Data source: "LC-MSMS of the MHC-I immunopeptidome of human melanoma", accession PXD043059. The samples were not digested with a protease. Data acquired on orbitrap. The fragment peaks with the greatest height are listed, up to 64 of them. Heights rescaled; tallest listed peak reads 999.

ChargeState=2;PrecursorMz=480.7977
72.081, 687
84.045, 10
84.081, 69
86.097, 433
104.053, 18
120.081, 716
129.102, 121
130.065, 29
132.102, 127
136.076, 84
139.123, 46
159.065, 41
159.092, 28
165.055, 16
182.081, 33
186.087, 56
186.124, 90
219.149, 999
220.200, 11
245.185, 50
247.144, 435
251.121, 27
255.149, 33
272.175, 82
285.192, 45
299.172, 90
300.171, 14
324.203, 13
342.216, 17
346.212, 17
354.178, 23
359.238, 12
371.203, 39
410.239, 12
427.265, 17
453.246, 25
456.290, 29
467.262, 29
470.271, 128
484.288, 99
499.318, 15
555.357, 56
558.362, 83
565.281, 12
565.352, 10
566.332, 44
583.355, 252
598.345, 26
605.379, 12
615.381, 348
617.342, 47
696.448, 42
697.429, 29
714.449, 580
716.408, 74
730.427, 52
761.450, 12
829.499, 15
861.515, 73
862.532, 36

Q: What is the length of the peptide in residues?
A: 9 residues in total.

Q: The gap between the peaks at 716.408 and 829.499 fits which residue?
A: It works out to 113.091, which fits leucine or isoleucine (L/I) (residue mass 113.084).

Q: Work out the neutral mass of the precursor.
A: Result 959.581 Da; calc: (m/z − 1.00728) × 2.

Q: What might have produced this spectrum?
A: VFVGKGQLI, high

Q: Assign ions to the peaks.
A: 132.102 y1 | 245.185 y2 | 558.362 y5 | 615.381 y6 | 714.449 y7 | 861.515 y8 | 247.144 b2 | 346.212 b3 | 716.408 b7 | 829.499 b8 | 697.429 y7-17 | 219.149 a2 | 186.087 int. GQ | 186.124 int. GK | 285.192 int. VGK | 299.172 int. GQL | 342.216 int. VGKG | 371.203 int. GKGQ | 427.265 int. KGQL | 72.081 V immonium | 84.045 Q-17 immonium | 84.081 K-17 immonium | 86.097 L/I immonium | 120.081 F immonium

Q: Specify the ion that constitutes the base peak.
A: Ion a2 is the peak at m/z 219.149: the first 2 residues (VF), charge 1+, minus CO.